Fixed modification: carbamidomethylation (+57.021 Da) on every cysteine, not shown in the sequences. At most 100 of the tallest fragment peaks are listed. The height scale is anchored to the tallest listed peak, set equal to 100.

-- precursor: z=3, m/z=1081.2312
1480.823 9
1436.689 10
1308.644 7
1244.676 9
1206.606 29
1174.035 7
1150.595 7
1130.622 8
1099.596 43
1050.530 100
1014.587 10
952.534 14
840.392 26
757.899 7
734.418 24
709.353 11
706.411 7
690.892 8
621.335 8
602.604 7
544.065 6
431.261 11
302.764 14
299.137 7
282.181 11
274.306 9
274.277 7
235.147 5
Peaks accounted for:
PAL internal: 282.18
y4: 431.26
b6: 621.34
b13^2: 690.89
y6: 709.35
b7: 734.42
y7: 840.39
b9: 952.53
y9: 1050.53
b10: 1099.60
y11: 1206.61
Leading candidate: LAHEIGIFAFPALVYYETGVPIMYDGNLK (prob. 0.90)
Modifications: none; Chemical formula: C155H229N33O41S; Theoretical neutral mass: 3240.6569 Da; Precursor mass error: +4.6 ppm; Matched intensity: 67%; Protein: Hulk, isoform M (hlk, A0A0B4K7H1); Position in protein: 643-671; Species: Drosophila melanogaster; Residues whose order the peaks leave open: L1-G6, F8-A9, P11-L13, V14-T18, G19-V20, P21-I22, Y24-D25, G26-K29

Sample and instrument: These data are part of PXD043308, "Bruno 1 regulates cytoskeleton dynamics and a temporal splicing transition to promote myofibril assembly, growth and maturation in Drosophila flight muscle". The sample under study is from Drosophila melanogaster. Sample conditions: material: flight muscle. Peptides were produced with trypsin as the protease. Setup: Q Exactive HF, HCD.